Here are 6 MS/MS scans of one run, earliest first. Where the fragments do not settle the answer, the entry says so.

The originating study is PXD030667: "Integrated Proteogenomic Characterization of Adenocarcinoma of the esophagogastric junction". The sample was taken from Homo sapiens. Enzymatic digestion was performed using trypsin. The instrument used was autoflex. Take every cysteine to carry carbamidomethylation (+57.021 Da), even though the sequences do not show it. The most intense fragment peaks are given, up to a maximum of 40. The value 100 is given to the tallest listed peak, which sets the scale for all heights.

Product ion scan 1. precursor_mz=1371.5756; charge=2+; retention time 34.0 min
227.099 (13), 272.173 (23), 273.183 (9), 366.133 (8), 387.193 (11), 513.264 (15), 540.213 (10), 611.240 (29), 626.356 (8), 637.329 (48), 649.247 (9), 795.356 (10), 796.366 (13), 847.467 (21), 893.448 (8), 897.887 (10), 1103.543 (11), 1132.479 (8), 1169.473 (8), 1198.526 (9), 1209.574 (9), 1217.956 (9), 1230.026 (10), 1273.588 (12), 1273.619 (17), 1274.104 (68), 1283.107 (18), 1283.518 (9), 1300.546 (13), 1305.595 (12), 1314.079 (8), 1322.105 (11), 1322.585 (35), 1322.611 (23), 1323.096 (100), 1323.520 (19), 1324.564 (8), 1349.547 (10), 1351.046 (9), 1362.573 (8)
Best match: HIKEEPLS[+79.9663]EEEPCTSTAIAS[+79.9663]PEK
How sure: less likely
Not ruled out: HIKEEPLSEEEPCTS[+79.9663]TAIAS[+79.9663]PEK - less likely; HIKEEPLSEEEPCT[+79.9663]STAIAS[+79.9663]PEK - less likely; HIKEEPLSEEEPCTST[+79.9663]AIAS[+79.9663]PEK - less likely
These differ only in where the modification sits.
Explained peaks (first sequence): [(1323.096, "precursor-H3PO4++ isotope"), (637.329, "b5"), (1322.585, "precursor-H3PO4++"), (611.240, "y5"), (847.467, "b7"), (513.264, "y5-H3PO4"), (540.213, "y4"), (795.356, "y7"), (1362.573, "precursor-H2O++"), (626.356, "y6-H3PO4"), (1324.564, "y12-NH3")]

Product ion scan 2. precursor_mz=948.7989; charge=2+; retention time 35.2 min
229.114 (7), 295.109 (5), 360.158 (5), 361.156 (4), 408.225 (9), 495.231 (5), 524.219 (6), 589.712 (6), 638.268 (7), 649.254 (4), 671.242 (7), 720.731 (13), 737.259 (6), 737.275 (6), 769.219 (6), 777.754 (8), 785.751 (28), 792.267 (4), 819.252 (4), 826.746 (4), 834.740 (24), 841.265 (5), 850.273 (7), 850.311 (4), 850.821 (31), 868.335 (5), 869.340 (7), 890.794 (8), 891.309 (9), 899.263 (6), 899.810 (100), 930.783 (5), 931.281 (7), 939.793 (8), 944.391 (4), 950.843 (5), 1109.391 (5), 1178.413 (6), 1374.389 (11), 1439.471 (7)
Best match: VEMYS[+79.9663]GS[+79.9663]DDDDDFNK
How sure: more likely than not
Not ruled out: VEMY[+79.9663]SGS[+79.9663]DDDDDFNK - less likely; VEMY[+79.9663]S[+79.9663]GSDDDDDFNK - less likely
These differ only in where the modification sits.
Explained peaks (first sequence): [(899.810, "precursor-H3PO4++"), (785.751, "y13-H3PO4++"), (834.740, "y13++"), (1374.389, "y11"), (408.225, "y3"), (939.793, "precursor-H2O++"), (931.281, "b8-H3PO4"), (850.273, "y14-H3PO4++"), (1439.471, "y12-H3PO4"), (638.268, "y5"), (769.219, "y12++"), (899.263, "y14++"), (1109.391, "y10-H3PO4"), (868.335, "y7"), (360.158, "b3"), (295.109, "MY internal"), (850.311, "y7-H2O"), (649.254, "b6-H3PO4")]

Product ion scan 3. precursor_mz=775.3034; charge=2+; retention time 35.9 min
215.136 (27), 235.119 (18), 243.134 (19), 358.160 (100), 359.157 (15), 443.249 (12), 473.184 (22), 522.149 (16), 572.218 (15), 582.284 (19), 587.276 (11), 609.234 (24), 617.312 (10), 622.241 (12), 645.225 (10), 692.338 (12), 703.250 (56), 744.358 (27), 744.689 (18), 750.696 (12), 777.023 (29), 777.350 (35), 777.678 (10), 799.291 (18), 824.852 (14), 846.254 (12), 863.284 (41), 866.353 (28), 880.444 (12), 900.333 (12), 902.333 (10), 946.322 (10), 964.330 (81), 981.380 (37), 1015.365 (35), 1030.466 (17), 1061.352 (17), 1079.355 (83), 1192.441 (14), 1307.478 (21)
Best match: LEDLDTCMM[+15.9949]T[+79.9663]PK
How sure: more likely than not
Not ruled out: LEDLDTCM[+15.9949]MT[+79.9663]PK - less likely
These differ only in where the modification sits.
Explained peaks (first sequence): [(358.160, "b3"), (1079.355, "y8"), (964.330, "y7"), (703.250, "y5"), (863.284, "y6"), (981.380, "y8-H3PO4"), (1015.365, "y8-CH4SO"), (866.353, "y7-H3PO4"), (215.136, "a2"), (473.184, "EDLD internal"), (1307.478, "y10"), (243.134, "b2"), (799.291, "y6-CH4SO"), (1061.352, "y8-H2O"), (572.218, "y4"), (1192.441, "y9"), (846.254, "y6-NH3"), (900.333, "y7-CH4SO"), (645.225, "y10-H2O++"), (946.322, "y7-H2O")]

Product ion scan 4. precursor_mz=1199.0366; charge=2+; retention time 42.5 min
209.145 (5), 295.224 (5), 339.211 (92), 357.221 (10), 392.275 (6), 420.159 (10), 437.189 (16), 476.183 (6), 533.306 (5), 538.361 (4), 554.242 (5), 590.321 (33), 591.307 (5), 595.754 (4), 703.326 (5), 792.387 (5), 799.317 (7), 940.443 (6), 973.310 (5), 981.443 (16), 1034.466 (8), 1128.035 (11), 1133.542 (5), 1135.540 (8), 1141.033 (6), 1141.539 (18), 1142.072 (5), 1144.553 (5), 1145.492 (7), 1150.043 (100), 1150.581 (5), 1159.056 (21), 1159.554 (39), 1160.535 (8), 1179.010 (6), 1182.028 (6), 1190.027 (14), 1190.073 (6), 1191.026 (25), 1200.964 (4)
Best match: RLS[+79.9663]PPSSSAASSYSFSDLNSTR
How sure: about even
Explained peaks: [(1150.043, "precursor-H3PO4++"), (339.211, "b3-H3PO4"), (590.321, "y5"), (437.189, "b3"), (1190.027, "precursor-H2O++"), (420.159, "b3-NH3"), (1034.466, "b10"), (792.387, "y7"), (595.754, "b12-H2O++")]

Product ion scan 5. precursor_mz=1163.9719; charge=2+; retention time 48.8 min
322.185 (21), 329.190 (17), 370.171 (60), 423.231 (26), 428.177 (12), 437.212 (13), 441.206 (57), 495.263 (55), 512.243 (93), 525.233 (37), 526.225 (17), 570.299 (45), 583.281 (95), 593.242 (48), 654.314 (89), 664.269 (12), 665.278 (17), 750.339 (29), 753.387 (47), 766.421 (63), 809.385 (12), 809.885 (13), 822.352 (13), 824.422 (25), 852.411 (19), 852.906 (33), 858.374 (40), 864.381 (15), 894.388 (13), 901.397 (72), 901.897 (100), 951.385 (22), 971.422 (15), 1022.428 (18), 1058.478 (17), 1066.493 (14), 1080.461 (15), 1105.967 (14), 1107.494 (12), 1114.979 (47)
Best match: GTEAS[+79.9663]PPQNNSGSSS[+79.9663]PVFTFR
How sure: more likely than not
Not ruled out: GTEAS[+79.9663]PPQNNSGS[+79.9663]SSPVFTFR - less likely; GTEAS[+79.9663]PPQNNSGSS[+79.9663]SPVFTFR - less likely
These differ only in where the modification sits.
Explained peaks (first sequence): [(901.897, "y16++ isotope"), (901.397, "y16++"), (766.421, "y6"), (1114.979, "precursor-H3PO4++"), (570.299, "y4"), (525.233, "b6-H3PO4"), (852.906, "y16-H3PO4++ isotope"), (750.339, "b8-H3PO4"), (423.231, "y3"), (322.185, "y2"), (852.411, "y16-H3PO4++"), (971.422, "y18-H3PO4++"), (864.381, "b9-H3PO4"), (437.212, "PPQN internal"), (1107.494, "y9"), (428.177, "b5-H3PO4")]

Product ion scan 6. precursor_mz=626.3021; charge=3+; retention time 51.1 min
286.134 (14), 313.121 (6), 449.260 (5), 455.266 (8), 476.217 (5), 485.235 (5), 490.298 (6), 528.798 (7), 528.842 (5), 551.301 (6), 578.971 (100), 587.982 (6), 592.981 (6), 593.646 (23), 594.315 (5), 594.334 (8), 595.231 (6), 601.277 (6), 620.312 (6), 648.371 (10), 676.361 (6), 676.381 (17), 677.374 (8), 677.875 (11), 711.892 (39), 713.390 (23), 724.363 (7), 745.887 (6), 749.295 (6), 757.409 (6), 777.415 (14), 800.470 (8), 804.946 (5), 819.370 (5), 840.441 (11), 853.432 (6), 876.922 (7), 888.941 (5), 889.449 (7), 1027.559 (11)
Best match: TS[+79.9663]WAGAPVHLGQGQFLK
How sure: about even
Not ruled out: T[+79.9663]SWAGAPVHLGQGQFLK - about even
These differ only in where the modification sits.
Explained peaks (first sequence): [(711.892, "y14++"), (593.646, "precursor-H3PO4+++"), (676.381, "y13++"), (777.415, "y7"), (1027.559, "y9"), (620.312, "precursor-H2O+++"), (804.946, "y15++")]